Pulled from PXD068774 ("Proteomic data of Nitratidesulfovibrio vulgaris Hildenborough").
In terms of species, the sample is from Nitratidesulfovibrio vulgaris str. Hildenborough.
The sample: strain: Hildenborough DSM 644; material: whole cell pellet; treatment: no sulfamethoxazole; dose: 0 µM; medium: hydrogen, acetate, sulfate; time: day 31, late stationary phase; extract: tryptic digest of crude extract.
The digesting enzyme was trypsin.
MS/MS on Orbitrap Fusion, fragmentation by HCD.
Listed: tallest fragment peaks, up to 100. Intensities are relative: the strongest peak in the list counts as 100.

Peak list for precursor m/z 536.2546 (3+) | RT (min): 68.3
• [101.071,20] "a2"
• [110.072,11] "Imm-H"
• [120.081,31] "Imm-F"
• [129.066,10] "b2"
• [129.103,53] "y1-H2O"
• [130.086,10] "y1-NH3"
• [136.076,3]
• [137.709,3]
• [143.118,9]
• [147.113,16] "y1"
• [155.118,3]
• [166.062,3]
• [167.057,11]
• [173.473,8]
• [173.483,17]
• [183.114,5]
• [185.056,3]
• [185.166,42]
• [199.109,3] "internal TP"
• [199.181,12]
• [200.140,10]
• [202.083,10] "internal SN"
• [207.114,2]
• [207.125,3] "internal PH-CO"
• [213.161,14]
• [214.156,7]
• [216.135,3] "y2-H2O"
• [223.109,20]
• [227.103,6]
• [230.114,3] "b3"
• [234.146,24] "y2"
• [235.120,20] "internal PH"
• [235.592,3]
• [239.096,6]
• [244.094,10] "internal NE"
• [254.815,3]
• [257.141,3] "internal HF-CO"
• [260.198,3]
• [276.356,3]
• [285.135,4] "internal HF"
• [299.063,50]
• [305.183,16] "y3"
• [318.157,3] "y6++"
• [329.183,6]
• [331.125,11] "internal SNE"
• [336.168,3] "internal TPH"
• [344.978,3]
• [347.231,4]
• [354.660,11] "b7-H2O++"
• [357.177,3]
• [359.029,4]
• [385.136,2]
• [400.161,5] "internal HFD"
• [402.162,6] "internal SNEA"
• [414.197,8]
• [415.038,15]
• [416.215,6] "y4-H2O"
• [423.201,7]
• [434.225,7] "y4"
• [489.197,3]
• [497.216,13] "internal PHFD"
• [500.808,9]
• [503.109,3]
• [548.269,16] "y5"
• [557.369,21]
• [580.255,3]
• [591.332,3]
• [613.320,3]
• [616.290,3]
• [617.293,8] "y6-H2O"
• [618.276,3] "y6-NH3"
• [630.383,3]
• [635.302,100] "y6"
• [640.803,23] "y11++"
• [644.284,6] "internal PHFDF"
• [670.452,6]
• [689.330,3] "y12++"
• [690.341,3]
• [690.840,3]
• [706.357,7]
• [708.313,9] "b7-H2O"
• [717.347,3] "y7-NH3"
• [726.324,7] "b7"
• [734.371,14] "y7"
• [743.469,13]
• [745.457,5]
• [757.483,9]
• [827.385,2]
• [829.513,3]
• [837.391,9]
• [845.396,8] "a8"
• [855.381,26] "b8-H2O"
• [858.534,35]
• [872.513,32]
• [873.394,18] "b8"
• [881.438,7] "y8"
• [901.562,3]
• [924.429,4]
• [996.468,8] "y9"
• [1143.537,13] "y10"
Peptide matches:
#1 GATPHFDFVSNEASK (99%)
Elemental formula: C71H103N19O24
Calculated mass: 1605.7423 Da
Error: -0.2 ppm
Explained intensity: 55%
Bond coverage: 13 of 14
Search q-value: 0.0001
Protein: 6,7-dimethyl-8-ribityllumazine synthase (ribH, P61940)
Species: Nitratidesulfovibrio vulgaris
Neutral mass: 1605.742 Da